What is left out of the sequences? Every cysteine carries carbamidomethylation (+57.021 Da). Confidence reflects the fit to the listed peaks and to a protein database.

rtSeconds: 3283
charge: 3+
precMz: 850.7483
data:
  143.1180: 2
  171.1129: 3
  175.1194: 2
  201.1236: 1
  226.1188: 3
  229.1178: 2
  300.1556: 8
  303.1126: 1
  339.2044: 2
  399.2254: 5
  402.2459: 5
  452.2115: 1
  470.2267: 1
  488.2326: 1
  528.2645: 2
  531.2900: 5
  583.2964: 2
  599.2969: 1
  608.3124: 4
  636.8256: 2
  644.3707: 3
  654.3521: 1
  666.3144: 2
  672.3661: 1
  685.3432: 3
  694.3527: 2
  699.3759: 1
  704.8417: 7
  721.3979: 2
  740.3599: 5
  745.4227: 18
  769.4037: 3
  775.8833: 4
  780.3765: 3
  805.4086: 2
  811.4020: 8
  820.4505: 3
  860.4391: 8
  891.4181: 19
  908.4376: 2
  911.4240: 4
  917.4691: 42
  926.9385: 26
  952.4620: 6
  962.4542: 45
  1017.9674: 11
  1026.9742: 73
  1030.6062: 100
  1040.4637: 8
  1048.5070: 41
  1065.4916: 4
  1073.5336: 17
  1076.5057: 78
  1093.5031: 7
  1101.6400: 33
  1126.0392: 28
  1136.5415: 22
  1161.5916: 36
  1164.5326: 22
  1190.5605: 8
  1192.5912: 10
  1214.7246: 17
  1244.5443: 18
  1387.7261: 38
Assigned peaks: nothing assigned
Peptide call: unassigned
Precursor neutral mass: 2549.223 Da

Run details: The analysed material came from Polytomella sp. SAG 198.80. The digest was prepared with trypsin. Which instrument? Q Exactive HF.